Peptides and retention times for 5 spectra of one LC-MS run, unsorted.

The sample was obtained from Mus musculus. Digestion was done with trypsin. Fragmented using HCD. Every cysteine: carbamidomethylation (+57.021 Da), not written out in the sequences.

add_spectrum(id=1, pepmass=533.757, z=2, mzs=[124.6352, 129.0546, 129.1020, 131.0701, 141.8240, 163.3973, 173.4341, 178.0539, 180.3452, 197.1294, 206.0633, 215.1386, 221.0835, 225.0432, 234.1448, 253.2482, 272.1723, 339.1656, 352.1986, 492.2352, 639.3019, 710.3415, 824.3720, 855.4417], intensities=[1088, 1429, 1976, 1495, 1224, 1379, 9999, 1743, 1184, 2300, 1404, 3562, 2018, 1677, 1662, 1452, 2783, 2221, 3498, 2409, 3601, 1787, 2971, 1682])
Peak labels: y2 = 234.14, y4 = 492.24, y5 = 639.30, y6 = 710.34, y7 = 824.37, y1-18 = 129.10, b3-18 = 339.17, a2 = 215.14
Proposed sequence: ELNAFEESK (confidence 99%)
Eluted at 60.7 min

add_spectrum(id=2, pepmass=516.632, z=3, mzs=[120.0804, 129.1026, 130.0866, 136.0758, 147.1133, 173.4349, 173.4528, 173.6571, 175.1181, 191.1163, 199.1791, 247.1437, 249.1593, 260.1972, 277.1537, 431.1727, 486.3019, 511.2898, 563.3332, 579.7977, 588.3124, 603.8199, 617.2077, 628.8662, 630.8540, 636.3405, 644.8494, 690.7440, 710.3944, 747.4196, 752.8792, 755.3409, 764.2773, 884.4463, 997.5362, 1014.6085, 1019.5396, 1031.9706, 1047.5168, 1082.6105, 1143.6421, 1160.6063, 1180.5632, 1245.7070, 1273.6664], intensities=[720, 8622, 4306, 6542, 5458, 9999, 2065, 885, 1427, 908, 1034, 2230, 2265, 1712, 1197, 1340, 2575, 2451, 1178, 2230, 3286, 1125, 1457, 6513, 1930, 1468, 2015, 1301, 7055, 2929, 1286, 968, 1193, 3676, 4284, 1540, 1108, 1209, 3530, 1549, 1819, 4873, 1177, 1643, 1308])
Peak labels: y1 = 147.11, y2 = 260.20, y8 = 1014.61, y9 = 1143.64, y10^2 = 628.87, y11^2 = 710.39, b9^2 = 588.31, b10^2 = 644.85, y1-18 = 129.10, y1-17 = 130.09, b9-17^2 = 579.80, b10-17^2 = 636.34, immonium Y = 136.08
Proposed sequence: KYLENIREELIK (confidence 99%)
Eluted at 76.9 min

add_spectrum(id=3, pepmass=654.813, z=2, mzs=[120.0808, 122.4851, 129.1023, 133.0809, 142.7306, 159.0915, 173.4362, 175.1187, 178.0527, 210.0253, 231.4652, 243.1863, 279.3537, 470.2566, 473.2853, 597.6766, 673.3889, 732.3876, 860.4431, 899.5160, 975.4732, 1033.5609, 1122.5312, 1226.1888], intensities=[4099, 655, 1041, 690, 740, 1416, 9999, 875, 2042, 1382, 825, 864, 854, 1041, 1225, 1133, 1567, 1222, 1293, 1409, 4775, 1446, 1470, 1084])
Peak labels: y1 = 175.12, y4 = 473.29, y6 = 732.39, y7 = 860.44, y8 = 975.47, y9 = 1122.53, immonium F = 120.08, immonium W = 159.09
Proposed sequence: WFDQCVLNAR (confidence 99%)
Eluted at 103.0 min

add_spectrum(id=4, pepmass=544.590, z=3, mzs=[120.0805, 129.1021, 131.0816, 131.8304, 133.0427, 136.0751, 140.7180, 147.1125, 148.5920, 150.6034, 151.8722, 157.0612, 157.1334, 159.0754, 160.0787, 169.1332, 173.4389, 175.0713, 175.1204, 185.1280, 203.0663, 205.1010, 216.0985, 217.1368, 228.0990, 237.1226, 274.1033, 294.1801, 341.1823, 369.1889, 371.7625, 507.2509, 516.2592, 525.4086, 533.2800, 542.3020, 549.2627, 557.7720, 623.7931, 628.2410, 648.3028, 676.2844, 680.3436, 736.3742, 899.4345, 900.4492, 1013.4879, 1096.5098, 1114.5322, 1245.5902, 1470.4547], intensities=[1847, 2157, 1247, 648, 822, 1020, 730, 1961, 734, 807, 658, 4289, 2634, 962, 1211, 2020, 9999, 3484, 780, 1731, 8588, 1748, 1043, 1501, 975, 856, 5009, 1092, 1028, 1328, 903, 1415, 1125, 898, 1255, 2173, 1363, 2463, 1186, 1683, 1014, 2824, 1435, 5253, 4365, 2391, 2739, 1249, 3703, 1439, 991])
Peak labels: y1 = 147.11, y2 = 294.18, y4 = 542.30, y6 = 736.37, y7 = 899.43, y8 = 1013.49, y8^2 = 507.25, y9 = 1114.53, y9^2 = 557.77, y10 = 1245.59, b2 = 203.07, b3 = 274.10, y1-18 = 129.10, y9-18 = 1096.51, y9-17^2 = 549.26, a2 = 175.07, int. AL-28 = 157.13, int. AL = 185.13, int. TN = 216.10, immonium F = 120.08, immonium Y = 136.08
Proposed sequence: SDALMTNYGHTFFK (confidence 99%)
Eluted at 96.4 min

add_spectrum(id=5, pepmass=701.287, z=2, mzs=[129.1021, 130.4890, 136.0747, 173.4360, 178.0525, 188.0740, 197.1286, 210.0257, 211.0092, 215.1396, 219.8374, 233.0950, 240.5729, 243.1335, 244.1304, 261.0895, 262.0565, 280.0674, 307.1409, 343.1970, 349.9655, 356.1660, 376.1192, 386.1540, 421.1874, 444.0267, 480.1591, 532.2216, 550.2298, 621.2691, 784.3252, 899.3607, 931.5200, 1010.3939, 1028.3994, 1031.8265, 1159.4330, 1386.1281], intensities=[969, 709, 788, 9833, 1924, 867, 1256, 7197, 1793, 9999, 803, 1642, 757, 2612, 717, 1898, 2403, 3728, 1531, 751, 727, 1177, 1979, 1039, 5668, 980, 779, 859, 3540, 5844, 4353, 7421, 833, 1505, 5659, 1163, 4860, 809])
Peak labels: y2 = 307.14, y4 = 421.19, y5 = 550.23, y6 = 621.27, y7 = 784.33, y8 = 899.36, y9 = 1028.40, y10 = 1159.43, b2 = 243.13, y1-18 = 129.10, y5-18 = 532.22, y9-18 = 1010.39, b3-18 = 356.17, a2 = 215.14, int. ME-28 = 233.10, int. ME = 261.09, int. MED = 376.12, immonium Y = 136.07
Proposed sequence: EIMEDYAEGGCK (confidence 99%)
Eluted at 68.4 min